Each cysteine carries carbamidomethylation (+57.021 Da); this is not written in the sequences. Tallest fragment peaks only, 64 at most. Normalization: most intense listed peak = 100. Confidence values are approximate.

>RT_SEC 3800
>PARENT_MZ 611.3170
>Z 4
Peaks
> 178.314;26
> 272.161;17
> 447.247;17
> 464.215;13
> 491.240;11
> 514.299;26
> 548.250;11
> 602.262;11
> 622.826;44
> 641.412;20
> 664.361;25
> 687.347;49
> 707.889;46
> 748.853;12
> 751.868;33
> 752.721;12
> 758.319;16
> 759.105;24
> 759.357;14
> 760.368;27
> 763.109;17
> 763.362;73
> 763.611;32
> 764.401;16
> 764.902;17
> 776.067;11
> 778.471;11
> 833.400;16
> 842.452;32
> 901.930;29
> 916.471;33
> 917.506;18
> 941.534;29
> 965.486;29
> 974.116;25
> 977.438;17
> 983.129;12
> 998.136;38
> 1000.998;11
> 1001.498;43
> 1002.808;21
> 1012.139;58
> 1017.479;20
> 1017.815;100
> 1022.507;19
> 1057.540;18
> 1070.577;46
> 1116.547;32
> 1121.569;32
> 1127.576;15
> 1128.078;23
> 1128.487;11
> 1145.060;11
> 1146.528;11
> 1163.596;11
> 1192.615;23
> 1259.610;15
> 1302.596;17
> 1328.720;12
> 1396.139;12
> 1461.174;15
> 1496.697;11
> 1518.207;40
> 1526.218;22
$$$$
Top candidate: TALPNMDREAKEEYHVVIQAK
Confidence in the match: very strong, 99%
Chemical formula: C106H172N30O34S
Mass error: +0.7 ppm
Intensity explained: 45%
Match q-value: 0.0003
Protein: Cadherin-11 (CDH11, P55287)
Residues: 219-239
Neutral mass: 2441.239 Da
Annotation: [(514.299, "c5"), (622.826, "c11++"), (641.412, "z6"), (664.361, "z11++"), (687.347, "c12++"), (707.889, "y12++"), (751.868, "c13++"), (759.357, "c7-H"), (760.368, "c7"), (764.401, "z13++"), (764.902, "z13++ isotope"), (778.471, "z7"), (833.400, "c14++"), (842.452, "z14++"), (901.930, "c15++"), (916.471, "c8"), (941.534, "z8"), (965.486, "z16++"), (1000.998, "c17++"), (1022.507, "z17++"), (1057.540, "c18++"), (1070.577, "z9"), (1116.547, "c10"), (1121.569, "c19++"), (1127.576, "z19++"), (1128.078, "z19++ isotope"), (1328.720, "z11+H")]

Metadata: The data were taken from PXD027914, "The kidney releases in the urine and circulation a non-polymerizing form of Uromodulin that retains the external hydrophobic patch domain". Sample species: Homo sapiens. Conditions of this sample: method: Orbitrap Fusion Lumos, trypsin digest, EThcD. Proteolytic enzyme: trypsin. Dissociation method: EThcD.